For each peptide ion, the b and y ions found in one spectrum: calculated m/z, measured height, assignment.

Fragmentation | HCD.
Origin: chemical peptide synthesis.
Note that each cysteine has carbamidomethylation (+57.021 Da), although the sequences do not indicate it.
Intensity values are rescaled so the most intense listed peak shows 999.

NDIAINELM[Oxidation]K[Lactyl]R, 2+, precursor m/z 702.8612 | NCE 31
[175.119,192] = y1|[230.077,987] = b2
[343.161,999] = b3|[375.235,110] = y2
[414.198,440] = b4|[439.724,21] = y6^2
[496.266,32] = y7^2|[522.270,119] = y3
[527.282,40] = b5|[531.784,2] = y8^2
[635.354,125] = y4|[641.325,25] = b6
[764.397,112] = y5|[770.368,10] = b7
[878.440,549] = y6|[883.452,13] = b8
[991.524,263] = y7|[1030.487,21] = b9
[1062.561,483] = y8|[1175.645,58] = y9
[1230.604,3] = b10

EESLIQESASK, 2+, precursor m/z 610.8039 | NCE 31
[147.113,332] = y1|[234.145,275] = y2
[259.092,505] = b2|[305.182,205] = y3
[346.124,472] = b3|[381.703,14] = y7^2
[392.214,324] = y4|[459.209,192] = b4
[521.257,276] = y5|[572.293,84] = b5
[649.315,776] = y6|[762.399,999] = y7
[829.394,47] = b7|[875.483,85] = y8
[962.515,326] = y9|[987.463,69] = b9
[1074.495,12] = b10|[1091.558,14] = y10

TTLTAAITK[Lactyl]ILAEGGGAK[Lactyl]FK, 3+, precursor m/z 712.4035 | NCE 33
[147.113,81] = y1|[203.103,235] = b2
[294.181,198] = y2|[311.682,7] = y5^2
[316.187,47] = b3|[340.192,16] = y6^2
[368.703,6] = y7^2|[417.234,74] = b4
[468.743,5] = y9^2|[487.282,38] = b9^2
[488.271,45] = b5|[494.297,287] = y3
[525.285,16] = y10^2|[543.824,26] = b10^2
[559.309,148] = b6|[565.334,96] = y4
[600.366,27] = b11^2|[622.356,156] = y5
[672.393,150] = b7|[679.377,307] = y6
[736.399,999] = y7|[757.427,22] = b15^2
[773.440,61] = b8|[865.441,624] = y8
[936.479,889] = y9|[973.556,130] = b9
[1049.563,503] = y10|[1086.641,76] = b10
[1162.647,176] = y11|[1199.725,11] = b11
[1362.763,31] = y12|[1463.810,59] = y13
[1576.895,7] = y14

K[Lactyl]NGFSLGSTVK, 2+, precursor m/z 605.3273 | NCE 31
[147.113,519] = y1|[246.181,131] = y2
[315.166,625] = b2|[347.229,134] = y3
[372.188,185] = b3|[432.217,5] = b8^2
[434.261,85] = y4|[491.282,690] = y5
[519.256,76] = b4|[604.366,308] = y6
[691.398,699] = y7|[838.467,336] = y8
[895.488,999] = y9|[964.473,103] = b9
[1009.531,587] = y10

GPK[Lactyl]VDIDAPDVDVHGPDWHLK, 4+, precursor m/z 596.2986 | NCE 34
[147.113,194] = y1|[155.081,66] = b2
[260.197,260] = y2|[341.692,27] = b6^2
[355.198,950] = b3|[397.256,135] = y3
[399.206,24] = b7^2|[426.722,32] = y7^2
[454.266,434] = b4|[495.251,298] = y8^2
[505.584,381] = y13^3|[529.263,33] = y14^3
[544.785,231] = y9^2|[569.293,999] = b5
[583.335,356] = y4|[602.299,129] = y10^2
[651.833,259] = y11^2|[682.377,364] = b6
[709.347,460] = y12^2|[757.873,657] = y13^2
[793.392,71] = y14^2|[794.386,33] = b15^2
[795.415,229] = y6|[797.404,482] = b7
[850.905,56] = y15^2|[852.436,852] = y7
[868.441,58] = b8|[989.495,490] = y8
[1088.564,102] = y9|[1203.591,168] = y10

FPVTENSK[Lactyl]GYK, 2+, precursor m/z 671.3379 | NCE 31
[147.113,255] = y1|[245.128,518] = b2
[310.176,107] = y2|[344.197,264] = b3
[367.198,206] = y3|[384.698,7] = y6^2
[445.245,106] = b4|[449.219,20] = y7^2
[499.743,33] = y8^2|[549.277,54] = y9^2
[567.314,34] = y4|[574.287,4] = b5
[597.804,568] = y10^2|[654.346,351] = y5
[768.389,177] = y6|[897.431,273] = y7
[998.479,999] = y8|[1097.547,474] = y9
[1194.600,42] = y10

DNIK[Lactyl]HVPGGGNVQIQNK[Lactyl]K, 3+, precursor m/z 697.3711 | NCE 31
[147.113,308] = y1|[230.077,489] = b2
[295.169,14] = y4^2|[343.161,16] = b3
[347.229,153] = y2|[351.711,22] = y5^2
[461.272,999] = y3|[467.243,51] = b8^2
[524.265,69] = b10^2|[543.277,177] = b4
[581.286,246] = b11^2|[589.330,512] = y4
[607.828,46] = y11^2|[630.820,147] = b12^2
[656.354,151] = y12^2|[680.336,554] = b5
[694.849,33] = b13^2|[702.414,661] = y5
[705.889,49] = y13^2|[751.392,190] = b14^2
[774.418,23] = y14^2|[779.405,638] = b6
[830.473,373] = y6|[874.476,11] = y15^2
[876.457,64] = b7|[929.541,30] = y7
[990.500,55] = b9|[1043.584,29] = y8
[1047.522,68] = b10|[1161.565,274] = b11
[1214.649,21] = y11|[1260.633,108] = b12
[1311.702,52] = y12|[1388.692,33] = b13
[1410.770,13] = y13

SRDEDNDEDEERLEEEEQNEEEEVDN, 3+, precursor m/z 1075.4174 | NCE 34
[133.061,447] = y1|[248.088,431] = y2
[603.237,469] = b5|[931.370,357] = b15^2
[995.891,610] = b16^2|[1060.412,999] = b17^2
[1124.441,992] = b18^2|[1181.463,382] = b19^2
[1375.027,540] = b22^2|[1439.548,709] = b23^2

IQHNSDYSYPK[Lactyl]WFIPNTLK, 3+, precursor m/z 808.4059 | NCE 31
[147.113,338] = y1|[242.150,112] = b2
[260.197,129] = y2|[361.245,249] = y3
[379.209,351] = b3|[473.207,76] = b8^2
[475.287,35] = y4|[493.252,93] = b4
[572.340,999] = y5|[580.284,18] = b5
[603.265,13] = b10^2|[609.848,48] = y9^2
[658.374,459] = y10^2|[685.424,192] = y6
[695.311,247] = b6|[739.906,28] = y11^2
[796.362,57] = b12^2|[832.493,275] = y7
[858.374,289] = b7|[864.953,14] = y13^2
[922.467,19] = y14^2|[926.439,44] = b14^2
[945.406,126] = b8|[1018.572,412] = y8
[1091.534,15] = y17^2|[1108.469,211] = b9
[1139.052,29] = b18^2|[1205.522,7] = b10
[1218.688,19] = y9|[1315.741,160] = y10
[1405.638,25] = b11|[1478.804,6] = y11